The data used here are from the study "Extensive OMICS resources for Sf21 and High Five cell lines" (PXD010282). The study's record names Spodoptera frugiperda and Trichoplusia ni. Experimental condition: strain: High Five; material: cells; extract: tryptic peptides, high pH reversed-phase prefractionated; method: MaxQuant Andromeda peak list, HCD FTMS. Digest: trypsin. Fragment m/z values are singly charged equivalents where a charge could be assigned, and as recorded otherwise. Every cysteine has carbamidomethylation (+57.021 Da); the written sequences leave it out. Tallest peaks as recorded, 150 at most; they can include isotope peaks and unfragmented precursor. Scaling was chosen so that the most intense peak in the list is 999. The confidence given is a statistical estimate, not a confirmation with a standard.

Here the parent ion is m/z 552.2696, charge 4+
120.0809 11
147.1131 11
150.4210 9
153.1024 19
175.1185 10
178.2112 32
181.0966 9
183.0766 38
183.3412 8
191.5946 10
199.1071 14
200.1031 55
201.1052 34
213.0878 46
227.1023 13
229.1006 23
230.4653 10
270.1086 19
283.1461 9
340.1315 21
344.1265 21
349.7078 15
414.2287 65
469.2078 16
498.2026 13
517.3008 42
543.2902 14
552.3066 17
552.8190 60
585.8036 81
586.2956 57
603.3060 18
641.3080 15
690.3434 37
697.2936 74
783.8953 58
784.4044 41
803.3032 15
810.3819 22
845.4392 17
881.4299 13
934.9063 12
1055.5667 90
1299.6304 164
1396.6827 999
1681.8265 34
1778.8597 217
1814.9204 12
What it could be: {"AQPMPDGLPEDIDEGRVNPR": "99%"}
Modified residues: none; Elemental formula: C92H148N28O33S; Monoisotopic mass: 2205.0484 Da; Bond coverage: 12 of 19; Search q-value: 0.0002; Observed mass: 2205.049 Da
Matched peaks:
y1: 175.12
b2-NH3: 183.08
internal PE-CO: 199.11
b2: 200.10
internal PM-CO: 201.11
internal PD: 213.09
internal PE: 227.10
internal PM: 229.10
internal PDG: 270.11
internal MPD: 344.13
y6++: 349.71
y7++: 414.23
internal PMPDG: 498.20
y10++: 585.80
y11-H2O++: 641.31
y12-NH3++: 690.34
b7: 697.29
y14++: 783.90
b8: 810.38
y16-NH3++: 881.43
y9: 1055.57
y11: 1299.63
y12: 1396.68
y15: 1681.83
y16: 1778.86